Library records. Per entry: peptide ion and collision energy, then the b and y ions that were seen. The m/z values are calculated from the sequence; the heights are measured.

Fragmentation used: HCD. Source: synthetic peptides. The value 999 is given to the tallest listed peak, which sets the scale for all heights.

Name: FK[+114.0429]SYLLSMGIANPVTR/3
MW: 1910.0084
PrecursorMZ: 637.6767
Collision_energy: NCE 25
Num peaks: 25
175.119 70 y1
236.648 70 y4++
276.167 30 y2
377.200 30 b5++
385.730 60 y7++
390.214 50 b2
414.240 50 y8++
433.742 60 b6++
472.288 440 y4
477.258 120 b7++
479.761 120 y9++
571.289 310 b9++
586.331 589 y5
627.831 70 b10++
657.368 999 y6
720.371 30 b12++
753.393 250 b5
770.452 210 y7
827.473 809 y8
866.477 260 b6
953.509 350 b7
958.514 110 y9
1045.546 140 y10
1084.550 80 b8
1141.571 410 b9

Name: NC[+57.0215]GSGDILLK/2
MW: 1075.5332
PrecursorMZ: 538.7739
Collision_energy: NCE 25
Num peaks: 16
147.113 150 y1
260.197 120 y2
275.081 629 b2
332.102 60 b3
373.281 90 y3
419.134 40 b4
481.752 430 y9++
486.365 70 y4
591.183 20 b6
601.392 30 y5
658.413 160 y6
745.445 190 y7
802.467 999 y8
817.351 20 b8
930.435 10 b9
962.498 30 y9

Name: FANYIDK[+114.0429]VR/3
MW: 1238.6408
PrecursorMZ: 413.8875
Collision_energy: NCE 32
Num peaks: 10
175.119 270 y1
219.113 210 b2
274.187 260 y2
333.156 380 b3
454.253 40 y6++
496.219 150 b4
516.325 320 y3
631.352 999 y4
744.436 320 y5
907.500 170 y6

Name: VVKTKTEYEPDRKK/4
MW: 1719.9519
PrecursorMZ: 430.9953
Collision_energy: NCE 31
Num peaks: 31
147.113 120 y1
199.144 210 b2
216.158 200 y3++
258.149 30 y6+++
275.208 30 y2
322.198 599 y5++
327.239 10 b3
329.218 40 b6++
386.719 30 y6++
428.287 30 b4
431.309 90 y3
431.898 20 y10+++
465.581 110 y11+++
468.251 160 y7++
482.924 10 b12+++
508.279 999 y12+++
525.623 40 b13+++
532.772 100 y8++
539.793 20 b9++
541.302 619 y13+++
546.336 60 y4
556.382 20 b5
583.296 200 y9++
643.389 679 y5
647.344 170 y10++
697.867 599 y11++
761.915 70 y12++
772.431 80 y6
935.495 50 y7
1064.537 20 y8
1165.585 50 y9

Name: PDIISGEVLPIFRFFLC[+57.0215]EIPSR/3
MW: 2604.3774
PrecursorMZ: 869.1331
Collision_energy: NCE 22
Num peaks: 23
175.119 10 y1
213.087 220 b2
326.171 460 b3
359.204 20 y3
439.255 180 b4
472.288 20 y4
526.287 110 b5
583.309 20 b6
712.351 70 b7
736.379 20 y11++
811.420 80 b8
841.448 310 y13++
874.445 10 y7
897.990 210 y14++
924.504 70 b9
947.524 180 y15++
1012.045 90 y16++
1040.556 420 y17++
1067.556 20 b18++
1084.072 999 y18++
1140.614 380 y19++
1197.156 140 y20++
1254.670 70 y21++

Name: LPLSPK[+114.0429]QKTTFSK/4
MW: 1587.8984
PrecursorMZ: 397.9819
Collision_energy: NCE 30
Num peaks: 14
147.113 350 y1
211.144 559 b2
234.145 470 y2
356.205 60 y6++
381.213 300 y3
482.261 200 y4
492.612 200 y12+++
541.304 120 y8++
583.309 330 y5
589.830 999 y9++
633.346 959 y10++
689.888 240 y11++
711.404 110 y6
839.462 140 y7

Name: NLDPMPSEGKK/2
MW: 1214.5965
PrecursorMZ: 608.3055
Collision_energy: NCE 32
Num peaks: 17
147.113 70 y1
228.134 579 b2
275.208 10 y2
323.182 10 y6++
332.229 40 y3
343.161 240 b3
388.702 10 y7++
437.229 190 y8++
440.214 20 b4
461.272 20 y4
494.742 60 y9++
548.304 10 y5
551.284 20 y10++
645.357 500 y6
776.397 80 y7
873.450 999 y8
988.477 380 y9